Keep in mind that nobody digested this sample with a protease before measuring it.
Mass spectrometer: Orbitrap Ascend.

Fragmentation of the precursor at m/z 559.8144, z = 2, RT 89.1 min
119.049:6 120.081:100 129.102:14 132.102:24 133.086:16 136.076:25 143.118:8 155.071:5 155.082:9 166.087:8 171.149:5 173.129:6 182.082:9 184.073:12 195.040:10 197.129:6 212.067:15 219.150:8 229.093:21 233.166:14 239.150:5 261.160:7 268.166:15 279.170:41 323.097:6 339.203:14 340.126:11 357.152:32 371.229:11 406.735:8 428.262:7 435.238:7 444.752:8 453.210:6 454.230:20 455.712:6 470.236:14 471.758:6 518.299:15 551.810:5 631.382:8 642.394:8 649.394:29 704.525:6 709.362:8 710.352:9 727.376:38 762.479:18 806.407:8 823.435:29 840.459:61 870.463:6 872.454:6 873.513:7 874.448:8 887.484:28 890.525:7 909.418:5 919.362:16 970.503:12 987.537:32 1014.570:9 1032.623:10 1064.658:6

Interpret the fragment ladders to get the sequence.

The precursor's neutral mass is 1117.614 Da, given m/z 559.8144 and charge 2+.

Here is the y series, read from the C-terminus and starting from water plus a proton (19.018):
y1 132.102: +113.084 = L/I
y2 279.170: +147.068 = F
y? 649.394: +370.224 = a gap, not read here
y? 762.479: +113.085 = L/I
Final y -> MH+: 356.14 = a gap, not read here

The b ladder begins at 1.007 (a proton) and is read from the N-terminus:
b2 229.093: +228.086 = perhaps M + P, or N + N (order unknown)
b3 357.152: +128.059 = Q
b4 470.236: +113.084 = L/I
b6 727.376: +257.140 = perhaps E + K, or R + T (order unknown)
b7 840.459: +113.083 = L/I
b8 987.537: +147.078 = F
Last b -> MH+ - H2O (whole peptide): 113.07 = L/I

Putting the steps together: [228.086]QL[257.140]LFL. This is not a full sequence. L is written for L/I.

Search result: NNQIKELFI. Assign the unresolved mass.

228.086 Da is NN, whose residues add up to 228.086.
257.140 Da is KE, whose residues add up to 257.138.
Peptide mass: 1117.613 Da (calculated).

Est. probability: 99%
Annotation: [(132.102, "y1 +I"), (279.170, "y2 +F"), (649.394, "y5 +KEL"), (762.479, "y6 +I"), (229.093, "b2 +NN"), (357.152, "b3 +Q"), (470.236, "b4 +I"), (727.376, "b6 +KE"), (840.459, "b7 +L"), (987.537, "b8 +F"), (261.160, "y2-H2O"), (631.382, "y5-H2O"), (873.513, "y7-NH3"), (212.067, "b2-NH3"), (340.126, "b3-NH3"), (453.210, "b4-NH3"), (709.362, "b6-H2O"), (710.352, "b6-NH3"), (823.435, "b7-NH3"), (970.503, "b8-NH3"), (371.229, "internal-IKE"), (518.299, "internal-KELF"), (120.081, "imm(F)")]